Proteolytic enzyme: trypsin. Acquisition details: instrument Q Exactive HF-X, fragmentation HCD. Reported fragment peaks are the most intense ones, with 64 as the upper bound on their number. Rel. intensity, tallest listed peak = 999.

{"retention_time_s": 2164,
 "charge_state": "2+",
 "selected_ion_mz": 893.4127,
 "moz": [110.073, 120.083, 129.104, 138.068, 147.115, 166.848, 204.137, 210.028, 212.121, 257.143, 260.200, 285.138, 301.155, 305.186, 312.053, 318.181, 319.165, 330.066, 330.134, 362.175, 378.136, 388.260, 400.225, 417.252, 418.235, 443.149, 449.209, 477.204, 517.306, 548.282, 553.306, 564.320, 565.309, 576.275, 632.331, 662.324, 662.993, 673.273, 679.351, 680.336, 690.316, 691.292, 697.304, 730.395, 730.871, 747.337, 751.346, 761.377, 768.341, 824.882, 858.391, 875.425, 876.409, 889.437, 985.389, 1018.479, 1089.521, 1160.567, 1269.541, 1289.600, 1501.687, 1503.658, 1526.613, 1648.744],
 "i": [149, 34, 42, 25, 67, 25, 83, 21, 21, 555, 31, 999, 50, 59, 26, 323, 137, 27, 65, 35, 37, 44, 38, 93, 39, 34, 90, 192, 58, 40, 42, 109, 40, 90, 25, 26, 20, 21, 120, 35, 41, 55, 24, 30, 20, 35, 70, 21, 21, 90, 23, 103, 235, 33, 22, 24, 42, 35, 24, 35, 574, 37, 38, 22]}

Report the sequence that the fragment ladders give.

The uncharged mass of the precursor at m/z 893.4127 (2+) is 1784.811 Da.

Series: y; read from: C-terminus; start: water plus a proton (19.018):
y1 147.115: +128.097 = K
y2 260.200: +113.085 = L/I
y 388.260: +128.060 = a gap consistent with Q, or A + G
y 517.306: +129.046 = E
y 632.331: +115.025 = D
y 761.377: +129.046 = E
y 889.437: +128.060 = Q
y 1018.479: +129.042 = E
y 1089.521: +71.042 = A
y 1160.567: +71.046 = A
y 1289.600: +129.033 = E
y 1501.687: +212.087 = a gap consistent with D + P
y 1648.744: +147.057 = F
From the last y ion to the intact peptide (MH+): 137.07 = H

Start at 1.007 (a proton) and follow the b series from the N-terminus:
b2 285.138: +284.131 = a gap consistent with F + H
b 697.304: +412.166 = residues not identified by this step
b 768.341: +71.037 = A
b 1526.613: +758.272 = residues not identified by this step
From the last b ion to the whole peptide (MH+ - H2O): 241.19 = a gap consistent with K + L/I

What the steps support is HF<gap 212.087>EAAEQEDE<gap 128.060>LK; they leave the rest open. L = Leu or Ile.

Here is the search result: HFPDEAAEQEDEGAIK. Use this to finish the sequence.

PD accounts for the 212.087 gap (calc. 212.080).
GA accounts for the 128.060 gap (calc. 128.059).
Peptide mass: 1784.785 Da (calculated).

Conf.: very high, 99%
Fragment ions: imm(H) (110.073), imm(F) (120.083), y1-H2O (129.104), y1 (147.115), a2 (257.143), y2 (260.200), b2 (285.138), y4 (388.260), y5 (517.306), y6 (632.331), b6 (697.304), y14++ (751.346), y7 (761.377), b7 (768.341), y15++ (824.882), y8 (889.437), y9 (1018.479), y10 (1089.521), y11 (1160.567), y12 (1289.600), y14 (1501.687), b14 (1526.613), y15 (1648.744)